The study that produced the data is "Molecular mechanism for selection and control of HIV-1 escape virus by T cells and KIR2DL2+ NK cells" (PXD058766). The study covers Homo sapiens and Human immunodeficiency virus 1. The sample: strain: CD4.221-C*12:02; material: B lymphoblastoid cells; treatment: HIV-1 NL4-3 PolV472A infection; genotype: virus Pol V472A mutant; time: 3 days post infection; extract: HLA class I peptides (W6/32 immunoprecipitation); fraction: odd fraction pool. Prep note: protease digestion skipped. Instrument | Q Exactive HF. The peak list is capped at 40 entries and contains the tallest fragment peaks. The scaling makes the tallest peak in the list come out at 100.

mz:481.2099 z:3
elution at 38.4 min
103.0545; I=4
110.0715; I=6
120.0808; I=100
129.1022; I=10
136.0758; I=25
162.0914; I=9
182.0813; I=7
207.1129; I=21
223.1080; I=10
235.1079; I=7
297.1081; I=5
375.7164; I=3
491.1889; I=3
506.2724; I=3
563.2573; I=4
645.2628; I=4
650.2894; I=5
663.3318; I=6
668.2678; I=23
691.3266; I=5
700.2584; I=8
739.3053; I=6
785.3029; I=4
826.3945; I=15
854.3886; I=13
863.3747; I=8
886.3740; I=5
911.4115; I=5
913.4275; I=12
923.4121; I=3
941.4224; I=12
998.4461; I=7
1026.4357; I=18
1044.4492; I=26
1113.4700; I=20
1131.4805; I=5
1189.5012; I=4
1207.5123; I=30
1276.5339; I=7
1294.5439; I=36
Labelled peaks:
immonium H: 110.07
immonium F: 120.08
immonium Y: 136.08
y1: 182.08
a2: 207.11
b2: 235.11
y2: 297.11
y4: 491.19
y6: 645.26
y10-H2O: 1026.44
y10: 1044.45
y11-H2O: 1189.50
y11: 1207.51
y12-H2O: 1276.53
y12: 1294.54
Top candidate: FSYGARDGPHGDY, confident
Modified residues: none; Monoisotopic mass: 1440.6058 Da; Matched intensity: 59%; Bonds covered: 7 of 12; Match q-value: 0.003; From protein: RNA-binding protein 6 (RBM6, P78332); Protein positions: 73-85; Protein's organism: Homo sapiens; Measured neutral mass: 1440.608 Da